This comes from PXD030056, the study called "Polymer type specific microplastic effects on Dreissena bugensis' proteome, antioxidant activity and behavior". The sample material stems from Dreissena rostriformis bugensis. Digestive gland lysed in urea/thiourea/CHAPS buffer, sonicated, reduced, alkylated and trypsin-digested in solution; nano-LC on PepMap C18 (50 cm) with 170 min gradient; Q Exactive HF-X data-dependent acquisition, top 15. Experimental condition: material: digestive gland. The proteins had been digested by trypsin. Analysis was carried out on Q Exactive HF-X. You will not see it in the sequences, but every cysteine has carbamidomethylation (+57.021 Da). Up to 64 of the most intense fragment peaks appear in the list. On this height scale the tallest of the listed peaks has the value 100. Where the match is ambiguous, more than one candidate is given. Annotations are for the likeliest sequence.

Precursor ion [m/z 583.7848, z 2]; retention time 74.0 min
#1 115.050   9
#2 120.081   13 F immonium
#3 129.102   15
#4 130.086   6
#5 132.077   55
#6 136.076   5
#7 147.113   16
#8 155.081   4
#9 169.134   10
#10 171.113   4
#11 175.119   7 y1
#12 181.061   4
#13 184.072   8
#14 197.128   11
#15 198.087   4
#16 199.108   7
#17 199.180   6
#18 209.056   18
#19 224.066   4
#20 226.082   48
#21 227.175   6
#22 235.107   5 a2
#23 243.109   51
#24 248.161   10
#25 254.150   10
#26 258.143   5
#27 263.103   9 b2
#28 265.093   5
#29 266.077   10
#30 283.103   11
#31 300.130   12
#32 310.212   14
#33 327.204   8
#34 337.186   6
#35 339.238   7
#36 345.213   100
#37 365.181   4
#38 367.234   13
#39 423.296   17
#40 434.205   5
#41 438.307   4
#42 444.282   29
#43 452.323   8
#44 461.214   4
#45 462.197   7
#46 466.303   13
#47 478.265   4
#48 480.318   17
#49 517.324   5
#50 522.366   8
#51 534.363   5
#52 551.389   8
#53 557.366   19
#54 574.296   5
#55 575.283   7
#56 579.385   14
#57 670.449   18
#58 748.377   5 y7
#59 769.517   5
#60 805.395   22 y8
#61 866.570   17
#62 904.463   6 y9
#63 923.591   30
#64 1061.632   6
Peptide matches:
* FDVGGSGCIVR 0.75
* other 0.25